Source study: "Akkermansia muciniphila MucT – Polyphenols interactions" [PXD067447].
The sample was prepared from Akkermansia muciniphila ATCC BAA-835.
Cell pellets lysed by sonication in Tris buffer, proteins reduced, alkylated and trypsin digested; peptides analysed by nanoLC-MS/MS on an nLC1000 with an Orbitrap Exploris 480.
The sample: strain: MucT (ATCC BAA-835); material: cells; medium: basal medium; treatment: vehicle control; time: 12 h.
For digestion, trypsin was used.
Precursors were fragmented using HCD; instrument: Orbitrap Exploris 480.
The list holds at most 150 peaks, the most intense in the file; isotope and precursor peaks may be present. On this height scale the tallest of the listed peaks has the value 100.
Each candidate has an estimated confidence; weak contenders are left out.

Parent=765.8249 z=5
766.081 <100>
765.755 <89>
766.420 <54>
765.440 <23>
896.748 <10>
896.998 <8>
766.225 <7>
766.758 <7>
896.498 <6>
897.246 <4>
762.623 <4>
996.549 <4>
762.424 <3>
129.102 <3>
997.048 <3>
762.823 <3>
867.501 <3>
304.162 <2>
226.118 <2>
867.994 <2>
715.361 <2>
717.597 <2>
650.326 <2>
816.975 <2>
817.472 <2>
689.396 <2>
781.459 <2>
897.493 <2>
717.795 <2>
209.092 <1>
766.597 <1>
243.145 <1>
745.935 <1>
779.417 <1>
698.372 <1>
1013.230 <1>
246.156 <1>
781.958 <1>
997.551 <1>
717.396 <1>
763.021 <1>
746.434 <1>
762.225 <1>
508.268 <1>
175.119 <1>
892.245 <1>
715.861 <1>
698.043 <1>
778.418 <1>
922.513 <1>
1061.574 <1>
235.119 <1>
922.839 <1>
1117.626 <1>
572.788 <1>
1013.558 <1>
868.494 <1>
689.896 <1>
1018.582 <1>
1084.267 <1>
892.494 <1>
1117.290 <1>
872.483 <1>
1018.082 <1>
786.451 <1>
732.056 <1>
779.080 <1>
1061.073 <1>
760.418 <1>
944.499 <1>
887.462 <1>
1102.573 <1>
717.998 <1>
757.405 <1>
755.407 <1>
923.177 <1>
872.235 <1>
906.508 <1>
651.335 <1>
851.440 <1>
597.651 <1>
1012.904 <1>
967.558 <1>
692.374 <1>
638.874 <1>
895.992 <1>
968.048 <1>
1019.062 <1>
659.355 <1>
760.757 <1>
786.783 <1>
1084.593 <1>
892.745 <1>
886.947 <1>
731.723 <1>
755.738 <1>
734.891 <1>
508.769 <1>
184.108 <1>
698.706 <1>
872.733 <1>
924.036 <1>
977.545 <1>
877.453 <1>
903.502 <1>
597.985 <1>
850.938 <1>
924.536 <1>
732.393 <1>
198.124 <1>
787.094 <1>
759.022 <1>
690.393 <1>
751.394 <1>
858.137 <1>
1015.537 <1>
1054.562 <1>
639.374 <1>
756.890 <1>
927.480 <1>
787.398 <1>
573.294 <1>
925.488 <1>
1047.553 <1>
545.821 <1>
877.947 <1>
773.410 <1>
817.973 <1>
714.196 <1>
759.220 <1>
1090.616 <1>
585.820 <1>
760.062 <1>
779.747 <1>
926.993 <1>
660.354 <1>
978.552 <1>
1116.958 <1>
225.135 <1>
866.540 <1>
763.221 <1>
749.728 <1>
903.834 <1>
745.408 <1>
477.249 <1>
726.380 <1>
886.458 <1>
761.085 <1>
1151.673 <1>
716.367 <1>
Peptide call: NKPHVNVGTIGHVDHGKTSLTAAITSVLAKKGFAEAR, high
Elemental formula: C168H278N52O50
Share of listed intensity explained: 16%
Bond coverage: 22 of 36
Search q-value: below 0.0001
Precursor neutral mass: 3824.088 Da
Peak annotations: 175.119 y1+; 225.135 b2-H2O+; 226.118 b2-NH3+; 243.145 b2+; 246.156 y2+; 477.249 b4+; 545.821 y10++; 597.651 b17+++; 597.985 b17+++ M+1; 638.874 y12++; 639.374 y12++ M+1; 650.326 y6+; 651.335 y6+ M+1; 689.396 y13++; 689.896 y13++ M+1; 690.393 y13++ M+2; 698.043 b20+++; 698.372 b20+++ M+1; 698.706 b20+++ M+2; 717.396 y35^5; 717.597 y35^5 M+1; 717.795 y35^5 M+2; 717.998 y35^5 M+3; 731.723 b21+++; 732.056 b21+++ M+1; 732.393 b21+++ M+2; 734.891 b14++; 745.935 y14++; 746.434 y14++ M+1; 755.407 b22+++; 755.738 b22+++ M+1; 760.418 y7-H2O+; 762.225 p-H2O^5; 762.424 p-NH3^5; 762.623 p-NH3^5 M+1; 762.823 p-NH3^5 M+2; 763.021 p-NH3^5 M+3; 778.418 y7+; 779.080 b23+++; 779.417 b23+++ M+1; 779.747 b23+++ M+2; 781.459 y15++; 781.958 y15++ M+1; 786.451 y23+++; 786.783 y23+++ M+1; 816.975 y16++; 817.472 y16++ M+1; 817.973 y16++ M+2; 867.501 y17++; 887.462 b17-NH3++; 903.502 y26+++; 903.834 y26+++ M+1; 906.508 y8+; 922.513 y27+++; 922.839 y27+++ M+1; 923.177 y27+++ M+2; 924.036 y18++; 924.536 y18++ M+1; 967.558 y19++; 977.545 y9+; 978.552 y9+ M+1; 1012.904 y30+++; 1013.230 y30+++ M+1; 1013.558 y30+++ M+2; 1018.082 y20++; 1018.582 y20++ M+1; 1116.958 y33+++; 1117.290 y33+++ M+1; 1117.626 y33+++ M+2